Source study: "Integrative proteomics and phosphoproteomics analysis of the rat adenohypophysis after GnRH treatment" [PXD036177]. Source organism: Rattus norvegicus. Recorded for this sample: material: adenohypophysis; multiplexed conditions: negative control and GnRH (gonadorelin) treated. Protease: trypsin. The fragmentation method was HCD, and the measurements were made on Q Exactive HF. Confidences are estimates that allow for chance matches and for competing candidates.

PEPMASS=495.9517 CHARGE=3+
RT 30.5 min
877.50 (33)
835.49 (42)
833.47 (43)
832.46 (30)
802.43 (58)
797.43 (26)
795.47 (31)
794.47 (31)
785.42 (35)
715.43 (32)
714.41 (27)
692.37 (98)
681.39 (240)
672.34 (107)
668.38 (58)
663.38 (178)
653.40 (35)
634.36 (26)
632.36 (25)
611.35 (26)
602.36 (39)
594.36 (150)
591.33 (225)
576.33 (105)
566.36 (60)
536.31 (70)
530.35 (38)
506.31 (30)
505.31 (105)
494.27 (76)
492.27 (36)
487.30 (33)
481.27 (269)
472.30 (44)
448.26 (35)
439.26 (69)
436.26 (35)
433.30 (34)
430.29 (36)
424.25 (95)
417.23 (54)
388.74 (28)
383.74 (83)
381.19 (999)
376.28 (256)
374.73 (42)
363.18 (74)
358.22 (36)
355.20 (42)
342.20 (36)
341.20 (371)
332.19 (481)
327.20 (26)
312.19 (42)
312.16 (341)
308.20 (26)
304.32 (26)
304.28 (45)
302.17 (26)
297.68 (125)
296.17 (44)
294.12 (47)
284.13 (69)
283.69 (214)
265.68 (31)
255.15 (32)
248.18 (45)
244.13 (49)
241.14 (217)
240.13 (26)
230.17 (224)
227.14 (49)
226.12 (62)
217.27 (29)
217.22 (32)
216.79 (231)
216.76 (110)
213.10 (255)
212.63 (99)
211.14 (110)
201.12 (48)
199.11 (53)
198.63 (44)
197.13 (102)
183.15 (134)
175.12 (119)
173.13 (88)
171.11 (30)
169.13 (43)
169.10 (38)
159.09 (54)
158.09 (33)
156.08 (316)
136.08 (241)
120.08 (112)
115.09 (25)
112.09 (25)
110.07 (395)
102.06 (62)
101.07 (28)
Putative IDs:
  (tmt)-GHGLSITPLPAGH | 0.99
Mods: a TMT 6/10/11-plex tag on the N-terminus | Formula: C64[13C]4H109N18[15N]O18 | Monoisotopic mass: 1484.8303 Da | Mass error: +2.0 ppm | Intensity explained: 61% | Organism: Rattus norvegicus | Measured neutral mass: 1484.833 Da | Termini: one end was not made by the enzyme | Residues whose order the peaks leave open: G1-H2
Peak identities:
mz,ion
156.08,y1+
213.10,y2+
284.13,y3+
381.19,y4+
494.27,y5+
591.33,y6+
296.17,y6++
692.37,y7+
424.25,b2+
212.63,b2++
481.27,b3+
241.14,b3++
594.36,b4+
297.68,b4++
681.39,b5+
341.20,b5++
794.47,b6+
448.26,b7++
363.18,y4-H2O+
663.38,b5-H2O+
332.19,b5-H2O++
388.74,b6-H2O++
877.50,b7-H2O+
439.26,b7-H2O++
566.36,a4+
653.40,a5+
169.10,PA internal
171.11,GL internal
173.13,LS-CO internal
183.15,PL-CO internal
199.11,TP internal
201.12,LS internal
211.14,PL internal
226.12,PAG internal
302.17,SIT internal
308.20,PLP internal
312.19,ITP internal
436.26,PLPAG internal
110.07,imm(H)
230.17,tag ion
795.47,b6+ isotope